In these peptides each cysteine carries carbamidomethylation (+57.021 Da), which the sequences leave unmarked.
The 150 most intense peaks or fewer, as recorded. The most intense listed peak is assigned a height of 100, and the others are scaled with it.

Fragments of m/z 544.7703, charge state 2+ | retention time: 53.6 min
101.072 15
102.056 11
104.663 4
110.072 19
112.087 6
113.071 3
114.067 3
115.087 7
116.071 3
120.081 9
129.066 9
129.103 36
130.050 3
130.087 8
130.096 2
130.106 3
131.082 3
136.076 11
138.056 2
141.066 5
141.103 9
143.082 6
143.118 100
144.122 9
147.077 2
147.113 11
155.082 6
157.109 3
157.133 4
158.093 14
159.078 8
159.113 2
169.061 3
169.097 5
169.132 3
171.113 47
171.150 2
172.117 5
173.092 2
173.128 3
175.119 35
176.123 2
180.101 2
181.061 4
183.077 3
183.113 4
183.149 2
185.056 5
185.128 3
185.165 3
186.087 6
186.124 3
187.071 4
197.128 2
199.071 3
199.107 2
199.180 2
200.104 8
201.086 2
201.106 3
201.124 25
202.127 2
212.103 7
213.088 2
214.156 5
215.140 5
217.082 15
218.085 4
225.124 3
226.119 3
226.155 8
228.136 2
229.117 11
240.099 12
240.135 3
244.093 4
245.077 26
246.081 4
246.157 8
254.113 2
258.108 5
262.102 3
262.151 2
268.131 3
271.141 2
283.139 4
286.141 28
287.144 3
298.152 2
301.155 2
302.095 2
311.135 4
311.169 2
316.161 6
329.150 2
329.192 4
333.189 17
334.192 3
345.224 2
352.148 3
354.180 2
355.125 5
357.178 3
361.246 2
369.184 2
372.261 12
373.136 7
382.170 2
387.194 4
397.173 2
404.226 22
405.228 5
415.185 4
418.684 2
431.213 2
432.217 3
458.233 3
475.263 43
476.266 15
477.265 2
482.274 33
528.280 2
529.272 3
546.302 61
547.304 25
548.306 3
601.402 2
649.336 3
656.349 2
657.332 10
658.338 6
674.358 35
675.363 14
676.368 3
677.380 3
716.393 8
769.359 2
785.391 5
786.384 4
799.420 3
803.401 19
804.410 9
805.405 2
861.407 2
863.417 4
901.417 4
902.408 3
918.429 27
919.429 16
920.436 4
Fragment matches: 101.072 (immonium Q), 102.056 (immonium E), 112.087 (immonium R-NH3), 115.087 (int(AA-CO)), 131.082 (int(AS-CO)), 141.066 (int(AS-H2O)), 143.082 (int(AA)), 143.118 (a2), 144.122 (a2 13C), 157.109 (y1-H2O), 158.093 (y1-NH3), 159.078 (int(AS)), 171.113 (b2), 172.117 (b2 13C), 175.119 (y1), 176.123 (y1 13C), 200.104 (int(QA)), 201.106 (int(QA) 13C), 201.124 (int(LD-CO)), 202.127 (int(LD-CO) 13C), 217.082 (int(DE-CO)), 218.085 (int(DE-CO) 13C), 229.117 (int(LD)), 240.099 (int(EQ-H2O)), 245.077 (int(DE)), 246.081 (int(DE) 13C), 246.157 (y2), 258.108 (int(EQ)), 268.131 (b3-H2O), 271.141 (int(QAA)), 286.141 (b3), 287.144 (b3 13C), 316.161 (y3-NH3), 333.189 (y3), 334.192 (y3 13C), 355.125 (int(DEQ-H2O)), 373.136 (int(DEQ)), 397.173 (b4-H2O), 404.226 (y4), 405.228 (y4 13C), 415.185 (b4), 458.233 (y5-NH3), 475.263 (y5), 476.266 (y5 13C), 529.272 (y6-NH3), 656.349 (y7-H2O), 657.332 (y7-NH3), 658.338 (y7-NH3 13C), 674.358 (y7), 675.363 (y7 13C), 676.368 (y7 13C2), 785.391 (y8-H2O), 803.401 (y8), 804.410 (y8 13C), 918.429 (y9), 919.429 (y9 13C), 920.436 (y9 13C2)
Top hit: GLDEQAAASAR (prob. 0.99)
Backbone bonds with an ion: 8 of 10
Protein match: Aminopeptidase N (pepN, A0ABR4REB6)
Measured neutral mass: 1087.526 Da
Order taken from the database: G1-L2, Q5-A6

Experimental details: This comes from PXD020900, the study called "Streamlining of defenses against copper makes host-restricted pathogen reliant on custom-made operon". The sample is from Bordetella bronchiseptica. The study examines how Bordetella species cope with copper excess. Bacteria grown in Stainer-Scholte medium with or without 2 mM CuSO4 were analysed by shotgun proteomics of soluble and insoluble fractions to find copper-induced proteins. Enzymatic digestion was performed using trypsin. The experiment used Q Exactive as its mass spectrometer.